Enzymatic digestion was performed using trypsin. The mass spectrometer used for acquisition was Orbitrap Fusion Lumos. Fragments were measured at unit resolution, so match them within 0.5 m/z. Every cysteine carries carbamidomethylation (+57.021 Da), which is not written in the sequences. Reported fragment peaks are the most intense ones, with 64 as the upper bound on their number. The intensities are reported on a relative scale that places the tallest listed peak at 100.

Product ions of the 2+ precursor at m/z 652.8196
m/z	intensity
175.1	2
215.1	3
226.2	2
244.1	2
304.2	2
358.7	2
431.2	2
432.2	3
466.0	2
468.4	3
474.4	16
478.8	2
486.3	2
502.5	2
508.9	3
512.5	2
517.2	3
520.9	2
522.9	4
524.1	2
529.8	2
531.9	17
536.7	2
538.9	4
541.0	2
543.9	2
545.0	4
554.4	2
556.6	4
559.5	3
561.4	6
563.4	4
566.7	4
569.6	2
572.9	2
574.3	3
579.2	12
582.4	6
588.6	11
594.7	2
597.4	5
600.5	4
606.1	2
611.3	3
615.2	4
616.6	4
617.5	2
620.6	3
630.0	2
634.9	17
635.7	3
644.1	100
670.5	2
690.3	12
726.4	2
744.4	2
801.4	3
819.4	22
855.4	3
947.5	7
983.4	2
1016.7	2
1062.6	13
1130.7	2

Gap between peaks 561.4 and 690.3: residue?
The gap is 128.9, which matches glutamate (E), residue mass 129.0.

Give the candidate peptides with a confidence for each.
1. ELDKEEEKER (confident)

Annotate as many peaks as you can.
y1	175.1
a2	215.1
y2	304.2
y3	432.2
b4-H2O	468.4
y7++	474.4
b4	486.3
y8++	531.9
y4	561.4
y9-H2O++	579.2
y9++	588.6
b5-H2O	597.4
prec-H2O++	644.1
y5	690.3
b6-H2O	726.4
b6	744.4
y6-H2O	801.4
y6	819.4
b7-H2O	855.4
y7	947.5
b8-H2O	983.4
y8	1062.6
b9	1130.7

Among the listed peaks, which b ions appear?
b4, b6 and b9.